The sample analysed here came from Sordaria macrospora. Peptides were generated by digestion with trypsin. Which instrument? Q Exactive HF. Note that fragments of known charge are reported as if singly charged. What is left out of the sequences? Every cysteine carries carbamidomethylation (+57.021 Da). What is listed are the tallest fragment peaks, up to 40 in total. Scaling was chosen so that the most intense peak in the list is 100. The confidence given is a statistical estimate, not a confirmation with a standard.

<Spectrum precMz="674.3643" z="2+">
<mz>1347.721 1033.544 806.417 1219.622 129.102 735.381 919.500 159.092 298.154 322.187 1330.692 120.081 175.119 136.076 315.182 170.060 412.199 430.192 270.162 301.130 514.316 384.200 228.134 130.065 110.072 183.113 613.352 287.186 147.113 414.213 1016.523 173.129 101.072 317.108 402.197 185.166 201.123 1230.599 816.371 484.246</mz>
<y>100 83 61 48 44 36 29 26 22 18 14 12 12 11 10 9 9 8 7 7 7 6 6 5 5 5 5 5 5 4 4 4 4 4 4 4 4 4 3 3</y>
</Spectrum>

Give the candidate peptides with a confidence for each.
#1 KWNLAGLNEFR 0.99

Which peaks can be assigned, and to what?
[(120.081, "imm. F"), (159.092, "imm. W"), (175.119, "y(1)"), (228.134, "internal NL"), (287.186, "a(2)"), (298.154, "b(2)-NH3"), (301.130, "internal WN"), (315.182, "b(2)"), (322.187, "y(2)"), (412.199, "b(3)-NH3"), (414.213, "internal WNL"), (613.352, "b(5)"), (735.381, "y(6)"), (806.417, "y(7)"), (919.500, "y(8)"), (1016.523, "y(9)-NH3"), (1033.544, "y(9)"), (1219.622, "y(10)"), (1347.721, "precursor")]

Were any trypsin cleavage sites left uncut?
Count: 1. Location: after K1.

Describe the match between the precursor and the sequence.
m/z (calc) = 674.3620; error = +3.4 ppm.

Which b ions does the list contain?
b2 and b5.

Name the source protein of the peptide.
Linoleate diol synthase (SMACR_09193, A0A8S9A3N1), residues 539 to 549 (not unique: other genes encoding it, 1).